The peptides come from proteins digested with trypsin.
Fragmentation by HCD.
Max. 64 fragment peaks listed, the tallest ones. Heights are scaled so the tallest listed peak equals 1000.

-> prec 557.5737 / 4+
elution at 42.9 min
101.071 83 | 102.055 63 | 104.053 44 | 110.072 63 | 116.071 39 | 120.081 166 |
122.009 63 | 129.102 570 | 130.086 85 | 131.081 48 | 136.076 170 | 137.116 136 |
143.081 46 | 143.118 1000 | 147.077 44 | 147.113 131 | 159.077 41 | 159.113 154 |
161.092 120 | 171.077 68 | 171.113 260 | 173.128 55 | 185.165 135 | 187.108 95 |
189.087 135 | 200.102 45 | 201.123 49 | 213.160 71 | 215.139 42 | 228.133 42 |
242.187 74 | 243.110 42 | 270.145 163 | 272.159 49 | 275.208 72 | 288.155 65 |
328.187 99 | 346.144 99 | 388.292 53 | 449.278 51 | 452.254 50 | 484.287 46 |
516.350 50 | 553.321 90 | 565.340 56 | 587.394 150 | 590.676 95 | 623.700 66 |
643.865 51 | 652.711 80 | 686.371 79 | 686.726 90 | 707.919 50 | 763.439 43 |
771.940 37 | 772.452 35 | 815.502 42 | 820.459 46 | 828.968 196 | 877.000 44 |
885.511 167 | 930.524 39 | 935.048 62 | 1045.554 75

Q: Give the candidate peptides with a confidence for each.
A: GLTSVINQKLKDDEVAQLKK (prob. 99%)

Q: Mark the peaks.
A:
* 143.118 = a2
* 129.102 = y1-H2O
* 171.113 = b2
* 828.968 = y14++
* 885.511 = y15++
* 270.145 = internal TSV-H2O
* 159.113 = internal SV-CO
* 587.394 = y5
* 185.165 = internal VI-CO
* 189.087 = internal TS
* 147.113 = y1
* 161.092 = internal TS-CO
* 187.108 = internal SV
* 590.676 = y15+++
* 553.321 = p-NH3++++
* 130.086 = y1-NH3
* 101.071 = imm(Q)
* 652.711 = y17+++
* 1045.554 = y9
* 242.187 = internal KL
* 275.208 = y2
* 213.160 = internal VI
* 171.077 = internal TS-H2O
* 623.700 = y16+++
* 288.155 = internal TSV
* 102.055 = imm(E)
* 935.048 = y16++
* 388.292 = y3
* 643.865 = y11++
* 707.919 = y12++
* 516.350 = y4
* 272.159 = b3
* 484.287 = internal INQK
* 820.459 = y14-NH3++
* 200.102 = internal AQ
* 877.000 = y15-NH3++
* 763.439 = y13-NH3++
* 215.139 = internal LT
* 243.110 = internal NQ
* 228.133 = internal IN
* 815.502 = y7
* 930.524 = y8
* 771.940 = y13++

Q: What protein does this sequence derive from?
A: L-lactate dehydrogenase B chain (LDHB, P07195), residues 300 to 319.

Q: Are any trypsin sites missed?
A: Yes, 3; the enzyme did not cut after K9, K11 and K19.

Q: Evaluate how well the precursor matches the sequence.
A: The m/z should be 557.5719 in theory, so the error is +3.3 ppm.